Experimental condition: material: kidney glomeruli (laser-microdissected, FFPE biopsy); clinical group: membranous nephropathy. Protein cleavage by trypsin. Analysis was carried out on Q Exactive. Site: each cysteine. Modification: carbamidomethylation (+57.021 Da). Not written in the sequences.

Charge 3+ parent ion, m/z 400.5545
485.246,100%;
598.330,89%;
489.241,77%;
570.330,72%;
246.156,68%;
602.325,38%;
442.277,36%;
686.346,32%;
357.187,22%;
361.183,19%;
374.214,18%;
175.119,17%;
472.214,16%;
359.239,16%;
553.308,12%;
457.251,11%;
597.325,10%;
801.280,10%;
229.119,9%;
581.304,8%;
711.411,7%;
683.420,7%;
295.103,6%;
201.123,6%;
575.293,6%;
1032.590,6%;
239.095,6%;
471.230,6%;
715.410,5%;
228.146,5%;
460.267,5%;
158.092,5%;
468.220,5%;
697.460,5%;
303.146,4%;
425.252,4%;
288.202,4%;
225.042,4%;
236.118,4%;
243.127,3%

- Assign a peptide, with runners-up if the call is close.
  RAEQLLQDAR [99%]

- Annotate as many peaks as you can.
  b4+ at 485.246, b5+ at 598.330, y4+ at 489.241, y2+ at 246.156, y5+ at 602.325, b3+ at 357.187, y3+ at 361.183, y1+ at 175.119, y4-NH3+ at 472.214, a4+ at 457.251, b5-NH3+ at 581.304, b6+ at 711.411, a6+ at 683.420, y4-H2O+ at 471.230, y6+ at 715.410, b2+ at 228.146, y1-NH3+ at 158.092, b4-NH3+ at 468.220, y4-H2O++ at 236.118, b4++ at 243.127

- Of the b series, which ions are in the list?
  b2, b3, b4, b5 and b6.

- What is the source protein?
  Laminin subunit beta-2 (LAMB2, P55268), residues 1582 to 1591.

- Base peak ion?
  The ion b4+ gives the peak at m/z 485.246; it corresponds to the first 4 residues (RAEQ), charge 1+.

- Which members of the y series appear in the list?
  y1, y2, y3, y4, y5 and y6.